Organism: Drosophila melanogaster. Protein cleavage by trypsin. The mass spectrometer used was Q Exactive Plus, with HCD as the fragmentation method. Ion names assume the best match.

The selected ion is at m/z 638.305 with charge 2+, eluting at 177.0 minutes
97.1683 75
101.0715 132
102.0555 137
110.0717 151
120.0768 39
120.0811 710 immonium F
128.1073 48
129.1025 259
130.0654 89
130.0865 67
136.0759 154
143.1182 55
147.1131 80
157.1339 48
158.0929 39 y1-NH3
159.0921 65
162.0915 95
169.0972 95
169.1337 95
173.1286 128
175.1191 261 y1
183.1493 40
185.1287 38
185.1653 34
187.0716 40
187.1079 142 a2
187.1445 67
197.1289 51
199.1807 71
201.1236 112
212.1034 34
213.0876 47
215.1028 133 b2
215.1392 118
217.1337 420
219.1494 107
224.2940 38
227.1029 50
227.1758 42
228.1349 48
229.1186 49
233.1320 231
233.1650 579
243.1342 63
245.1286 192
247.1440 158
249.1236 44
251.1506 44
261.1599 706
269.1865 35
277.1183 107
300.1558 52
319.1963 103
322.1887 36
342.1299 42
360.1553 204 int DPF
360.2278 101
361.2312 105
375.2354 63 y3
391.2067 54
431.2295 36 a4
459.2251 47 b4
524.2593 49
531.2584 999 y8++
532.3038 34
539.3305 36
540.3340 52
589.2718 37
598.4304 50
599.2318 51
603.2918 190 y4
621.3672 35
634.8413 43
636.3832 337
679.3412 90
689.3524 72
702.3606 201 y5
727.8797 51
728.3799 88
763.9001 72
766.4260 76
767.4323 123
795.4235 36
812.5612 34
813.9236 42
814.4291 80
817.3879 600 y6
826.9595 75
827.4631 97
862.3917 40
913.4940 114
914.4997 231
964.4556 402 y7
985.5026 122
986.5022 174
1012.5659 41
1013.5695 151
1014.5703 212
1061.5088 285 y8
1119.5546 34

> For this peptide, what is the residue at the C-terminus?
R, that is, arginine.

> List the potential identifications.
VDPFDVC(nem)LSR
Assignment confidence: 99%
Runners-up: none in contention

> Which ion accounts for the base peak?
m/z 531.2584 is due to y8++, that is, the last 8 residues (PFDVCLSR), charge 2+.

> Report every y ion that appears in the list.
y1, y3, y4, y5, y6, y7 and y8.

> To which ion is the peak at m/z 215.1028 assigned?
Ion: b2. m/z: 215.1028. Corresponds to the first 2 residues (VD), charge 1+.

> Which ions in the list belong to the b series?
b2 and b4.